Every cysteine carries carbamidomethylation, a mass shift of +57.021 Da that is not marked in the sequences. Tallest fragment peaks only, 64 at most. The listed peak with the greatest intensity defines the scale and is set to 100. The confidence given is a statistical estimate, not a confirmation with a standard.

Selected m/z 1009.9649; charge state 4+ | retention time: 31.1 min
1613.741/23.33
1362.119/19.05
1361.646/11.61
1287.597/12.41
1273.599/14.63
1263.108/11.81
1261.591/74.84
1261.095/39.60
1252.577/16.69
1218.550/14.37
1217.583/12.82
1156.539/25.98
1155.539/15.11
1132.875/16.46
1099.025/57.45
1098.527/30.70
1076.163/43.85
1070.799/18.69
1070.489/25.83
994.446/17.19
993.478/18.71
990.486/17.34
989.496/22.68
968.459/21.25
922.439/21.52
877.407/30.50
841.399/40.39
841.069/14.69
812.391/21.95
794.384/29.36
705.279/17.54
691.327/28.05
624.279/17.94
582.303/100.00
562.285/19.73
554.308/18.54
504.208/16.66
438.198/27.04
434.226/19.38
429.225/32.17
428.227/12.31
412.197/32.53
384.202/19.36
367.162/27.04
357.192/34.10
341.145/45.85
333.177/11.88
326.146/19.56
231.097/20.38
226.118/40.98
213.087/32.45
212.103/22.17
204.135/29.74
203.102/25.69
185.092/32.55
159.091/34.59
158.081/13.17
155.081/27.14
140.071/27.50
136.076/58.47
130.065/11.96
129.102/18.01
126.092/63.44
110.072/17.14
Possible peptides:
* ETPGAWK(ac)PDQYSNPNNPLSHYHSTGPELWEQTEGK | fairly high
Calculated monoisotopic mass: 4035.8300 Da | Error: +0.1 ppm | Share of listed intensity explained: 67% | Bond coverage: 15 of 34 | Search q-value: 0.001 | Protein match: Cystathionine beta-synthase (SCO3077, Q9KZ71) | Observed mass: 4035.830 Da
Identified fragments:
1613.741/23.33 <b14>
1362.119/19.05 <n/a>
1361.646/11.61 <y24^2+>
1287.597/12.41 <n/a>
1273.599/14.63 <y11>
1263.108/11.81 <n/a>
1261.591/74.84 <y22^2+ 13C>
1261.095/39.60 <y22^2+>
1252.577/16.69 <y22-NH3^2+>
1218.550/14.37 <n/a>
1217.583/12.82 <n/a>
1156.539/25.98 <n/a>
1155.539/15.11 <y20^2+>
1132.875/16.46 <n/a>
1099.025/57.45 <y19^2+ 13C>
1098.527/30.70 <y19^2+>
1076.163/43.85 <n/a>
1070.799/18.69 <n/a>
1070.489/25.83 <n/a>
994.446/17.19 <n/a>
993.478/18.71 <n/a>
990.486/17.34 <y8>
989.496/22.68 <n/a>
968.459/21.25 <n/a>
922.439/21.52 <n/a>
877.407/30.50 <y7>
841.399/40.39 <y22^3+ 13C>
841.069/14.69 <y22^3+>
812.391/21.95 <b7>
794.384/29.36 <b7-H2O>
705.279/17.54 <n/a>
691.327/28.05 <y6>
624.279/17.94 <b6-H2O>
582.303/100.00 <PGAWK(ac) internal>
562.285/19.73 <y5>
554.308/18.54 <n/a>
504.208/16.66 <PDQY internal>
438.198/27.04 <b5-H2O>
434.226/19.38 <y4>
429.225/32.17 <n/a>
428.227/12.31 <AWK(ac) internal>
412.197/32.53 <PGAW internal>
384.202/19.36 <n/a>
367.162/27.04 <b4-H2O>
357.192/34.10 <n/a>
341.145/45.85 <PDQ internal>
333.177/11.88 <y3>
326.146/19.56 <NPN internal>
231.097/20.38 <b2>
226.118/40.98 <PGA internal>
213.087/32.45 <b2-H2O>
212.103/22.17 <n/a>
204.135/29.74 <y2>
203.102/25.69 <a2>
185.092/32.55 <n/a>
159.091/34.59 <imm. W>
158.081/13.17 <n/a>
155.081/27.14 <n/a>
140.071/27.50 <n/a>
136.076/58.47 <imm. Y>
130.065/11.96 <n/a>
129.102/18.01 <y1-H2O>
126.092/63.44 <imm. K(ac)-NH3>
110.072/17.14 <imm. H>

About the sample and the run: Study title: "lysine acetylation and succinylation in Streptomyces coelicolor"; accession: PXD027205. The sample was sourced from Streptomyces coelicolor. Experimental condition: strain: M145; material: mycelium cells; medium: TSB with 50 mM glucose; time: log phase, 2 days. The digest was prepared with trypsin. Fragmentation was carried out by HCD, with Q Exactive HF-X as the instrument.